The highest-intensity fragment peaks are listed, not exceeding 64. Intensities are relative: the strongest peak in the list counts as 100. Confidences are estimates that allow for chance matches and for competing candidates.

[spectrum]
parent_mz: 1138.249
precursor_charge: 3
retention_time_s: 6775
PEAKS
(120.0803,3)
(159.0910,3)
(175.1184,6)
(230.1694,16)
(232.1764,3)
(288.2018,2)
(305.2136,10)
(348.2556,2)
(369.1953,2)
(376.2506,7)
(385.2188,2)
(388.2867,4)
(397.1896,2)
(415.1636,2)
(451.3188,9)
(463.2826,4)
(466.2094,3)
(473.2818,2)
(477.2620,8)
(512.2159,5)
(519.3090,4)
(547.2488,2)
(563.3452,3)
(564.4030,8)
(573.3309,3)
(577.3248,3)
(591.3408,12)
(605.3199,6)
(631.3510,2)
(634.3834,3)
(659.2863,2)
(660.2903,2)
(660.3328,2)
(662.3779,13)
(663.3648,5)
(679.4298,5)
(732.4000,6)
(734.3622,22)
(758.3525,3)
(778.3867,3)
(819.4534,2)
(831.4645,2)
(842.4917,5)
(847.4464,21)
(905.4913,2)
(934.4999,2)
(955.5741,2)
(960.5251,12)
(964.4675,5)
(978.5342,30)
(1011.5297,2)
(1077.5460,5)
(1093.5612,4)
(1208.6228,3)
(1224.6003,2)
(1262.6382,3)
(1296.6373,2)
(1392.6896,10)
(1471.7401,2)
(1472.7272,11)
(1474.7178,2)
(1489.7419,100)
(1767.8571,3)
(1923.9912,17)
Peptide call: (tmtpro)-GDGAELIWDK(tmtpro)DDPPAMDFVTSAANLR
Confidence: 99%
PTMs: a TMTpro tag on the N-terminus and a TMTpro tag on K10
Formula: C138[13C]14H236N34[15N]4O48S
Calculated mass: 3411.7266 Da
Explained intensity: 68%
Protein: SUMO-activating enzyme subunit 2 (Uba2, Q9Z1F9)
Neutral mass: 3411.725 Da
Peaks accounted for:
m/z 120.0803: F immonium
m/z 159.0910: W immonium
m/z 175.1184: y1
m/z 288.2018: y2
m/z 305.2136: whole tag
m/z 385.2188: y3-NH3
m/z 397.1896: internal PPAM
m/z 415.1636: internal PAMD
m/z 473.2818: y4
m/z 477.2620: b2
m/z 512.2159: internal PPAMD
m/z 577.3248: a4
m/z 605.3199: b4
m/z 631.3510: y6
m/z 659.2863: internal PPAMDF
m/z 663.3648: internal DK(tmtpro)D
m/z 732.4000: y7
m/z 734.3622: b5
m/z 778.3867: internal DK(tmtpro)DD
m/z 819.4534: a6
m/z 831.4645: y8
m/z 847.4464: b6
m/z 960.5251: b7
m/z 978.5342: y9
m/z 1093.5612: y10
m/z 1224.6003: y11
m/z 1392.6896: y13
m/z 1471.7401: y14-H2O
m/z 1472.7272: y14-NH3
m/z 1489.7419: y14
m/z 1923.9912: b12

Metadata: Material from Mus musculus was analysed. Sample details: material: chondrocytes; extract: total protein (unenriched); fraction: 12. Digestion was done with trypsin. Acquired on Orbitrap Fusion Lumos.